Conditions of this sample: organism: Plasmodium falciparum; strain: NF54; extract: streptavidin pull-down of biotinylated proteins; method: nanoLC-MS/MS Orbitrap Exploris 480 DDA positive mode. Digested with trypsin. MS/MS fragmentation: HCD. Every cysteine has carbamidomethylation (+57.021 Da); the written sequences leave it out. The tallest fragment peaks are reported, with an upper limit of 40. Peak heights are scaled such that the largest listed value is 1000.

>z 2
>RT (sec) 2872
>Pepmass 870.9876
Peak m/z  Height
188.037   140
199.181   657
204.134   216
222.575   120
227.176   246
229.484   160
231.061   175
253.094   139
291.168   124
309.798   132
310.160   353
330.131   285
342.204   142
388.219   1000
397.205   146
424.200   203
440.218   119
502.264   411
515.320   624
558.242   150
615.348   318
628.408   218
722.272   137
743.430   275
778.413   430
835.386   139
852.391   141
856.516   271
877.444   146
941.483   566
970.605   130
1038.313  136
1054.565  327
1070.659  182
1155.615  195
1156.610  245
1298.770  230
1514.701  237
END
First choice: N(+0.98)DVLDLTLIDLPGLTK - 98%
Precursor error: +2.8 ppm
Share of listed intensity explained: 26%
Bonds covered: 9 of 15
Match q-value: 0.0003
Matched peaks:
m/z 515.320: y5
m/z 628.408: y6
m/z 743.430: y7
m/z 856.516: y8
m/z 1070.659: y10
m/z 1298.770: y12
m/z 231.061: b2
m/z 330.131: b3
m/z 558.242: b5
m/z 342.204: internal LDL